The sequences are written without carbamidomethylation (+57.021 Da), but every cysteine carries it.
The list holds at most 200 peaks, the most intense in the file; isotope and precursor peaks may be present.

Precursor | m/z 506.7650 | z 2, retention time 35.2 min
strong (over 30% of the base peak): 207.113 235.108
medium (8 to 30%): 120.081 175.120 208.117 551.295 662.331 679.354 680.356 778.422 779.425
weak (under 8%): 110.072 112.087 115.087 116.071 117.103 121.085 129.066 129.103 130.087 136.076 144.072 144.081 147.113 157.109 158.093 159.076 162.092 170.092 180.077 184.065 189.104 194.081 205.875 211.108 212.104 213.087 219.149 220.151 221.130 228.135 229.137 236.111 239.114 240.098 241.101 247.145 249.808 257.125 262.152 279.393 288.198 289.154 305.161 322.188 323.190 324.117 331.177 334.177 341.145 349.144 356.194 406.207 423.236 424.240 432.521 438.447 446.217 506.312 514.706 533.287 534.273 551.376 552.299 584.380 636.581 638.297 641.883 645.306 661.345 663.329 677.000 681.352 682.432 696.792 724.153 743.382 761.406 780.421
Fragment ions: 175.120 -> y1 | 322.188 -> y2 | 423.236 -> y3 | 551.295 -> y4 | 679.354 -> y5 | 778.422 -> y6 | 235.108 -> b2 | 334.177 -> b3 | 157.109 -> y1-H2O | 158.093 -> y1-NH3 | 305.161 -> y2-NH3 | 406.207 -> y3-NH3 | 533.287 -> y4-H2O | 534.273 -> y4-NH3 | 661.345 -> y5-H2O | 662.331 -> y5-NH3 | 331.177 -> y5-H2O++ | 207.113 -> a2 | 219.149 -> FV-CO internal | 228.135 -> VQ internal | 247.145 -> FV internal | 257.125 -> QQ internal | 356.194 -> VQQ internal | 112.087 -> immonium R-NH3 | 120.081 -> immonium F | 121.085 -> immonium F M+1 | 208.117 -> a2 M+1 | 220.151 -> FV-CO internal M+1 | 229.137 -> VQ internal M+1 | 236.111 -> b2 M+1 | 323.190 -> y2 M+1 | 424.240 -> y3 M+1 | 552.299 -> y4 M+1 | 663.329 -> y5-NH3 M+1 | 680.356 -> y5 M+1 | 779.425 -> y6 M+1
Possible identities:
1) SFVQQTFR, probability 99%
Formula: C46H69N13O13; Theoretical neutral mass: 1011.5138 Da; Precursor mass error: +1.6 ppm; Share of listed intensity explained: 86%; Bonds covered: 6 of 7; From protein: Serine/Arginine-related protein 53 (RSRC1, Q96IZ7); Position in protein: 239-246; Protein's organism: Homo sapiens; Neutral mass: 1011.515 Da; Residues whose order the peaks leave open: S1-F2

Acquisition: Organism of origin: Homo sapiens. Fragmented by HCD.